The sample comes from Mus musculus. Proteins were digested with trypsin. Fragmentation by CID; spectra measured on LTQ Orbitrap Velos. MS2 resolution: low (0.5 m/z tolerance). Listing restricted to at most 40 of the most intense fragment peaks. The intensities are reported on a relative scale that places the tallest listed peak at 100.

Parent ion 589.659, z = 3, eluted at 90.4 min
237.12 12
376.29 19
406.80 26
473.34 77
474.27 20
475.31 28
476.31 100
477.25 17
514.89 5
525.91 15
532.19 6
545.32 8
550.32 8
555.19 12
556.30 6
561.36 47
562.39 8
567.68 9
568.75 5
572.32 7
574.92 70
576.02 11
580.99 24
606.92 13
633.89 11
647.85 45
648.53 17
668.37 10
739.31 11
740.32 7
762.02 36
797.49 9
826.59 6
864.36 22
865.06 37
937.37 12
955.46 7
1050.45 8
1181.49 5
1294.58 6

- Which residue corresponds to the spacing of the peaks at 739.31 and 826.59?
  Gap: 87.28 | Match: serine (S) | Residue mass: 87.03

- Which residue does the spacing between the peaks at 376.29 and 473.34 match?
  The gap comes to 97.05. The residue that fits is proline (P), residue mass 97.05.

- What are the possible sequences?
  (ac)-MAPNVLASEPEIPK(tmt) (99%)

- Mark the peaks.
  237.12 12 y2(2+)
376.29 19 y1
406.80 26 y5(2+)
473.34 77 y2
474.27 20 y2 iso1
475.31 28 unknown
476.31 100 unknown
477.25 17 unknown
514.89 5 y7(2+)
525.91 15 unknown
532.19 6 unknown
545.32 8 unknown
550.32 8 y8(2+)
555.19 12 b5
556.30 6 b5 iso1
561.36 47 unknown
562.39 8 unknown
567.68 9 unknown
568.75 5 unknown
572.32 7 unknown
574.92 70 unknown
576.02 11 unknown
580.99 24 unknown
606.92 13 y9(2+)
633.89 11 unknown
647.85 45 b12(2+)
648.53 17 unknown
668.37 10 b6
739.31 11 b7
740.32 7 b7 iso1
762.02 36 y12(2+)
797.49 9 y13(2+)
826.59 6 b8
864.36 22 unknown
865.06 37 unknown
937.37 12 b9-18
955.46 7 b9
1050.45 8 unknown
1181.49 5 b11
1294.58 6 b12

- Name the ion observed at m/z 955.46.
  The ion at m/z 955.46 is b9, corresponding to the first 9 residues (MAPNVLASE), charge 1+.

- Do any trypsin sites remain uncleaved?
  Count: 0.

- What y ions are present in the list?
  y1, y2, y5, y7, y8, y9, y12 and y13.